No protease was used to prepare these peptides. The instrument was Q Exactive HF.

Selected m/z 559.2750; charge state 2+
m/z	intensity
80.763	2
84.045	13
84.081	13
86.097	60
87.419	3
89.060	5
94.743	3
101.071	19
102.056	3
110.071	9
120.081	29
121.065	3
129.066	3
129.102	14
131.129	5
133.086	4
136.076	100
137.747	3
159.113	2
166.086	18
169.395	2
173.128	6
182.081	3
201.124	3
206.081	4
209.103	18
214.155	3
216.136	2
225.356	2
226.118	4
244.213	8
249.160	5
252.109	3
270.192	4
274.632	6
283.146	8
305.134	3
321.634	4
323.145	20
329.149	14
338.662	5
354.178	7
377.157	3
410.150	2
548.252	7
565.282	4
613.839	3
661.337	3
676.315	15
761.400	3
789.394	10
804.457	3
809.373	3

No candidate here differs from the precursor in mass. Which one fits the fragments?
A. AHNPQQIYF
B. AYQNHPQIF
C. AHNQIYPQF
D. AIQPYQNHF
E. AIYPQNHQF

A, sequence AHNPQQIYF. Tally of matched b and y ions: 9 for A, 1 for B, 3 for C, 1 for D and 1 for E.

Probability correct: 99%
Annotation: 84.045 -> Imm-Q-17 | 86.097 -> Imm-L/I | 101.071 -> Imm-Q | 110.071 -> Imm-H | 120.081 -> Imm-F | 136.076 -> Imm-Y | 166.086 -> y1 | 209.103 -> b2 | 226.118 -> int(PQ) | 252.109 -> int(HN) | 274.632 -> b5^2+ | 305.134 -> b3-18 | 323.145 -> b3 | 329.149 -> y2 | 338.662 -> b6^2+ | 354.178 -> int(PQQ) | 548.252 -> b5 | 676.315 -> b6 | 761.400 -> a7 | 789.394 -> b7